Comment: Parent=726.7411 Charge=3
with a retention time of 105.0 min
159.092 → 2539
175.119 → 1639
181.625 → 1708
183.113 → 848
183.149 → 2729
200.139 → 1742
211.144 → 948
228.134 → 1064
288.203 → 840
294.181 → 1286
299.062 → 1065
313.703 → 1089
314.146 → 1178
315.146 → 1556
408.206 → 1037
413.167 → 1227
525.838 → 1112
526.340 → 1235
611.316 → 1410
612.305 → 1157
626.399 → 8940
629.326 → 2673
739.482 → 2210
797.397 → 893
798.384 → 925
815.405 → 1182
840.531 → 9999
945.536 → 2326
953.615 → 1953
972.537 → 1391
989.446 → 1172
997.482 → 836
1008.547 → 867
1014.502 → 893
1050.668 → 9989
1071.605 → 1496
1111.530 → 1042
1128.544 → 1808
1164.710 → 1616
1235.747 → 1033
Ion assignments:
| m/z | ion |
|---|---|
| 159.092 | immonium W |
| 175.119 | y1 |
| 183.149 | internal PI-28 |
| 200.139 | a2 |
| 211.144 | internal PI |
| 228.134 | b2 |
| 313.703 | y5^2 |
| 314.146 | internal QAN |
| 315.146 | internal WQ |
| 525.838 | y9^2 |
| 526.340 | y9^2 iso1 |
| 611.316 | b7-18 |
| 612.305 | b7-17 |
| 626.399 | y5 |
| 629.326 | b7 |
| 739.482 | y6 |
| 797.397 | b8-18 |
| 798.384 | b8-17 |
| 815.405 | b8 |
| 840.531 | y7 |
| 953.615 | y8 |
| 997.482 | b10-17 |
| 1014.502 | b10 |
| 1050.668 | y9 |
| 1128.544 | b11 |
| 1164.710 | y10 |
| 1235.747 | y11 |
Putative IDs:
#1 QVGSSGLWQANPITLPLLQR (prob. 98%)
Chemical formula: C98H160N28O28
Precursor error: +2.7 ppm
Bond coverage: 11 of 19
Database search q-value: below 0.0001
Measured neutral mass: 2177.201 Da
Stretches of unproven order: Q1-V2, G3-L7, P16-Q19

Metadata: Species of origin: Cricetulus griseus. Digest: trypsin. MS instrument: Orbitrap Eclipse | fragmentation: HCD.